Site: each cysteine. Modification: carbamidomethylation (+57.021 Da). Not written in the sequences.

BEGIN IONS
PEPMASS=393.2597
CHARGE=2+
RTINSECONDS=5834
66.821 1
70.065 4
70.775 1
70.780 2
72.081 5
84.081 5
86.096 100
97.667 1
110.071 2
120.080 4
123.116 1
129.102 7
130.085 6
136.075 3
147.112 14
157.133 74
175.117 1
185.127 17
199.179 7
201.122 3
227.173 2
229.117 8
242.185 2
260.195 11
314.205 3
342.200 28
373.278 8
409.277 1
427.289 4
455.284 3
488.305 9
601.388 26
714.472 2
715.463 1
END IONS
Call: ALLN(deam)LIK 30%; alternatively ALIN(deam)IIK 30%; alternatively ALIN(deam)LLK 30%
Annotation (best match):
- y1, 147.112
- y2, 260.195
- y3, 373.278
- y4, 488.305
- y5, 601.388
- y6, 714.472
- b2, 185.127
- y1-H2O, 129.102
- y1-NH3, 130.085
- y2-H2O, 242.185
- a2, 157.133
- int. LL-CO, 199.179
- int. LN(deam)-CO, 201.122
- int. LL, 227.173
- int. LN(deam), 229.117
- int. LLN(deam), 342.200
- int. LLN(deam)L, 455.284
- imm K-NH3, 84.081
- imm L/I, 86.096

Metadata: Proteins were subjected to digestion with trypsin. Instrument: Q Exactive Plus; fragmentation: HCD.